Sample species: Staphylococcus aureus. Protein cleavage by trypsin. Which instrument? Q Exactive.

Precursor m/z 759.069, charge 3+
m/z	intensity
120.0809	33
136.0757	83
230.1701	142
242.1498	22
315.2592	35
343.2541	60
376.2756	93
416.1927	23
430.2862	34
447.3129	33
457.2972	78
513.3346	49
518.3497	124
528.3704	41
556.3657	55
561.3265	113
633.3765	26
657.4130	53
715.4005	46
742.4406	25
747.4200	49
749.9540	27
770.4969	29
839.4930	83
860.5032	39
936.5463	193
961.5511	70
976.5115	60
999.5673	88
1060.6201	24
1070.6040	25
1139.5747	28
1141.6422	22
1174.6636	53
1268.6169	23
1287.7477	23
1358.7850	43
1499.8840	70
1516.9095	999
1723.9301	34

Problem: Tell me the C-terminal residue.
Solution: Residue: lysine (K).

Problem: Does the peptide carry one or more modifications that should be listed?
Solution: Yes. Present: a TMT 6/10/11-plex tag on the N-terminus and a TMT 6/10/11-plex tag on K16.

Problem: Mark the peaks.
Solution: [(376.2756, "y1"), (513.3346, "y2"), (742.4406, "y4"), (839.4930, "y5"), (936.5463, "y6"), (430.2862, "b2"), (561.3265, "b3"), (715.4005, "b5"), (976.5115, "b7"), (1139.5747, "b8"), (1268.6169, "b9"), (416.1927, "int(PGFN)"), (120.0809, "imm(F)"), (136.0757, "imm(Y)"), (230.1701, "intact tag")]

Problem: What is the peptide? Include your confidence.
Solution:
* [+229.1629]-TVMPGFNYEAPPTQHK[+229.1629] [0.99]

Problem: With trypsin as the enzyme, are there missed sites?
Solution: It has none.

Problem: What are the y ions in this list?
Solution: y1, y2, y4, y5 and y6.

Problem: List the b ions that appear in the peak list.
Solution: b2, b3, b5, b7, b8 and b9.

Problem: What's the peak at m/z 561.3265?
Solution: m/z 561.3265 is due to b3, that is, the first 3 residues (TVM), charge 1+.